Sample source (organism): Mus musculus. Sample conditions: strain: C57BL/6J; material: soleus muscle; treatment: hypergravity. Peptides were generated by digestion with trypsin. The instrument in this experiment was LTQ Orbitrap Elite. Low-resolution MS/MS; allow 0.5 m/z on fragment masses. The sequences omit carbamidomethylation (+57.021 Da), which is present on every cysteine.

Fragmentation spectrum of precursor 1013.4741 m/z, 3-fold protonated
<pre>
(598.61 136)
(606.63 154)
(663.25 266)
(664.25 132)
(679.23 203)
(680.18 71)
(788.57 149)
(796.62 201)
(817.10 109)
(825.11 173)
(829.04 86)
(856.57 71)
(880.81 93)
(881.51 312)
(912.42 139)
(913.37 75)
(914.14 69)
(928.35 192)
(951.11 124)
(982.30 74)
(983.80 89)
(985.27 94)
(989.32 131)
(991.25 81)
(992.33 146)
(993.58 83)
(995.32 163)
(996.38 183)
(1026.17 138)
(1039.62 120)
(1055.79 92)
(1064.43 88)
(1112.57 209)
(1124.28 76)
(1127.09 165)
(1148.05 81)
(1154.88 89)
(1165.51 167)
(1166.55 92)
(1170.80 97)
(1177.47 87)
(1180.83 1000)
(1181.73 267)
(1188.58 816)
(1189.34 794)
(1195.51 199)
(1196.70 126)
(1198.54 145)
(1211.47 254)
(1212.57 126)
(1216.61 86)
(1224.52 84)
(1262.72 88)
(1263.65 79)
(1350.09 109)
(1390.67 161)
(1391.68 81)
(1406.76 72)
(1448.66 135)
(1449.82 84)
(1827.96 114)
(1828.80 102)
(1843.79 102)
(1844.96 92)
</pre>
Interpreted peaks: 663.25 is b8; 664.25 is b8 iso1; 796.62 is y17++; 825.11 is y18++; 912.42 is y10; 913.37 is y10 iso1; 991.25 is y21++; 1064.43 is b23++; 1112.57 is b24++; 1177.47 is y13-H2O; 1188.58 is y25++; 1195.51 is y13; 1196.70 is y13 iso1; 1224.52 is y26++; 1262.72 is b14; 1263.65 is b14 iso1; 1350.09 is y29++; 1390.67 is b15; 1391.68 is b15 iso1; 1843.79 is b20; 1844.96 is b20 iso1
Rank 1: GLP[Oxidation]GPPGAPGP[Oxidation]QGFQGPP[Oxidation]GEPGEPGGSGPMGPR [10%] / GLP[Oxidation]GPPGAPGP[Oxidation]QGFQGPPGEPGEP[Oxidation]GGSGPMGPR [5%] / GLP[Oxidation]GPPGAP[Oxidation]GPQGFQGP[Oxidation]PGEPGEPGGSGPMGPR [5%]
Too few site-determining ions to place the modification firmly.
Precursor neutral mass: 3037.400 Da